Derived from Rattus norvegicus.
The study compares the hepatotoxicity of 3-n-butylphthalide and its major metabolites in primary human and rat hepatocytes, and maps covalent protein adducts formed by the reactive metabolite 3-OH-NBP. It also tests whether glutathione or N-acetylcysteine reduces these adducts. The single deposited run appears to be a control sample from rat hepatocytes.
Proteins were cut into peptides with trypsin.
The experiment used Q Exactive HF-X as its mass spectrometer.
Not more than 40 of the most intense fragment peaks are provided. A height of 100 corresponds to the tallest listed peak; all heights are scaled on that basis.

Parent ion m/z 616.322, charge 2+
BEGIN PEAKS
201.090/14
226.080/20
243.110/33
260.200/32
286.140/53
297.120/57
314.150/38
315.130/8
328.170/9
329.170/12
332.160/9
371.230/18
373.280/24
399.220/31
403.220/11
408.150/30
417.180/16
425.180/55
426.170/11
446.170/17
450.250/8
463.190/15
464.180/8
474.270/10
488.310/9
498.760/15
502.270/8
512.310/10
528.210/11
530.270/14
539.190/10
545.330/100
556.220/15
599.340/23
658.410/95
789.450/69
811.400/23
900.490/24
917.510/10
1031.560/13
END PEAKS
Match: EANQMLGDLIK (99%)
Modifications: none | Chemical formula: C52H90N14O18S | Explained intensity: 65% | From protein: Pyruvate carboxylase, mitochondrial (Pc, P52873) | Location: 896-906 | Taxon: Rattus norvegicus | Observed mass: 1230.629 Da | Residues whose order the peaks leave open: E1-A2, I10-K11
Assigned peaks: 201.090 b2, 243.110 int(NQ), 260.200 y2, 286.140 int(LGD), 297.120 b3-H2O, 315.130 b3, 373.280 y3, 417.180 int(MLGD), 425.180 b4-H2O, 426.170 b4-NH3, 450.250 y8-H2O++, 488.310 y4, 545.330 y5, 556.220 b5-H2O, 658.410 y6, 789.450 y7, 900.490 y8-NH3, 917.510 y8, 1031.560 y9